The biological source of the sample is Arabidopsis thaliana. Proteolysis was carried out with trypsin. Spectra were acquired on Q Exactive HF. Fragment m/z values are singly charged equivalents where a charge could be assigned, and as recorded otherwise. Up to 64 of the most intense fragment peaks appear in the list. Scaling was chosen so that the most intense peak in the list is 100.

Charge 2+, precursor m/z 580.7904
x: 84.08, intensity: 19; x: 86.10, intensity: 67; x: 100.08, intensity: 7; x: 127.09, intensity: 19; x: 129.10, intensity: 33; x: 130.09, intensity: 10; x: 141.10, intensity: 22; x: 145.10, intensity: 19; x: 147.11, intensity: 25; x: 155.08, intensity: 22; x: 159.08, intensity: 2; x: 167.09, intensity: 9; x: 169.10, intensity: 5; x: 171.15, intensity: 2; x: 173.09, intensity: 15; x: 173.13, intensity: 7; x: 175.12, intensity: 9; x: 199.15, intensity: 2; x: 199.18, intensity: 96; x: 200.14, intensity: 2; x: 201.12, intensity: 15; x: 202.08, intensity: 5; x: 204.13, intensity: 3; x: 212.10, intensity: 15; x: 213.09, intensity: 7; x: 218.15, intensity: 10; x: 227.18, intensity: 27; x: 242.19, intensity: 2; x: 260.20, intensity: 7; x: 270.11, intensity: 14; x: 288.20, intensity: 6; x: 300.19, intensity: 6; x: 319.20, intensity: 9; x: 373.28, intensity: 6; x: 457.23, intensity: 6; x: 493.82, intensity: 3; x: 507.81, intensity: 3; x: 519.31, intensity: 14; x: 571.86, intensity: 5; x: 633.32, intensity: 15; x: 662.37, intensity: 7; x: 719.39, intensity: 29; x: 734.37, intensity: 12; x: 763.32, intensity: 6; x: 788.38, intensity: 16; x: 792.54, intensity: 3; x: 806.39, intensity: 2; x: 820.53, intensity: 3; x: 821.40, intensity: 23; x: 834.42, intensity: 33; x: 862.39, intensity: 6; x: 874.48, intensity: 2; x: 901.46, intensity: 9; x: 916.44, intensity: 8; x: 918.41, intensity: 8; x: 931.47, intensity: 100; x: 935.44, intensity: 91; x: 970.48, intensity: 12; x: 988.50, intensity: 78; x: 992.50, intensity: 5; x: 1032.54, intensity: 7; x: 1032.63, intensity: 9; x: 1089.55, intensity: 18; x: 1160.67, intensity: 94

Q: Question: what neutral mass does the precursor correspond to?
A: Taking the proton mass 1.00728 off the m/z and then multiplying by 2 gives 1159.566 Da.

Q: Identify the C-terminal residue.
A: That is lysine (K).

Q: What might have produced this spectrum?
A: ATGPDGE[Methyl]SLTAK - 0.90

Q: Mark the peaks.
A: 84.08 (imm(K-NH3)); 86.10 (imm(L/I)); 129.10 (y1-H2O); 130.09 (y1-NH3); 145.10 (a2); 147.11 (y1); 155.08 (b2-H2O); 159.08 (int TG); 173.09 (b2); 200.14 (y2-H2O); 201.12 (y2-NH3); 212.10 (b3-H2O); 213.09 (int PD); 218.15 (y2); 270.11 (int GPD); 319.20 (y3); 457.23 (y9-H2O++); 519.31 (y5); 662.37 (y6); 719.39 (y7); 834.42 (y8); 931.47 (y9); 970.48 (y10-H2O); 988.50 (y10); 1089.55 (y11)

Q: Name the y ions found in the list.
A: y1, y2, y3, y5, y6, y7, y8, y9, y10 and y11.

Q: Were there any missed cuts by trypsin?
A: Zero missed sites.

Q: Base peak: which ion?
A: Ion: y9. m/z: 931.47. Corresponds to the last 9 residues (PDGESLTAK), charge 1+.

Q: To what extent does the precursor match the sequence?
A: The error is -5.0 ppm, given a calculated m/z of 580.7933.